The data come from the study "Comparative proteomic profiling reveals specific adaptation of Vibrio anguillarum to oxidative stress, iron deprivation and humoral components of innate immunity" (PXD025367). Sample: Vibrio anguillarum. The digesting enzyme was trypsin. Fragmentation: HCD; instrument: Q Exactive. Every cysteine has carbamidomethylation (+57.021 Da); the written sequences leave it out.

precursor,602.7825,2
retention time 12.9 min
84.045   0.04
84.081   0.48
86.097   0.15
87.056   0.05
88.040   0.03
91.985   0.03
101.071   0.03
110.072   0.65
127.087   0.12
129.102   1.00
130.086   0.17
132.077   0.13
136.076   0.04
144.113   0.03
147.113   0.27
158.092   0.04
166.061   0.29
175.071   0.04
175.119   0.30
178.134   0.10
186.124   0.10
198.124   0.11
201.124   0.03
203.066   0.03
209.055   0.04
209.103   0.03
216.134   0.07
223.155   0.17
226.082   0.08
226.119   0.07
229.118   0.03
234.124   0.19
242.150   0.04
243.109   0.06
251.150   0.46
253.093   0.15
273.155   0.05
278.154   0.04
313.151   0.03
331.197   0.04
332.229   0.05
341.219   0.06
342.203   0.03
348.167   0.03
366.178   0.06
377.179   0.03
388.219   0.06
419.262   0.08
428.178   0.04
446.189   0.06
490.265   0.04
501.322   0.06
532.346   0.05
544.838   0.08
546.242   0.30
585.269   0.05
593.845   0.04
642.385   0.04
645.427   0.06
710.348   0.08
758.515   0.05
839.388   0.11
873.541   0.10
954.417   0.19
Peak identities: [(84.045, "imm(E-H2O)"), (86.097, "imm(L/I)"), (88.040, "imm(D)"), (110.072, "imm(H)"), (136.076, "imm(Y)"), (158.092, "y1-NH3"), (175.119, "y1"), (223.155, "a2"), (251.150, "b2"), (348.167, "b3-H2O"), (366.178, "b3"), (377.179, "y3"), (490.265, "y4"), (546.242, "y9²⁺"), (710.348, "y6"), (839.388, "y7"), (954.417, "y8")]
Top hit: LHDEGYLSDR (confident)
PTMs: none
Theoretical neutral mass: 1203.5520 Da
Explained intensity: 36%
Bonds covered: 7 of 9
Residues whose order the peaks leave open: G5-Y6, S8-D9
Probably co-isolated: DSKDLLLSGKK (2+), giving y1 147.113, b2 203.066, y3 332.229, y4 419.262, b4 446.189, y5 532.346, y6 645.427, y7 758.515, y8 873.541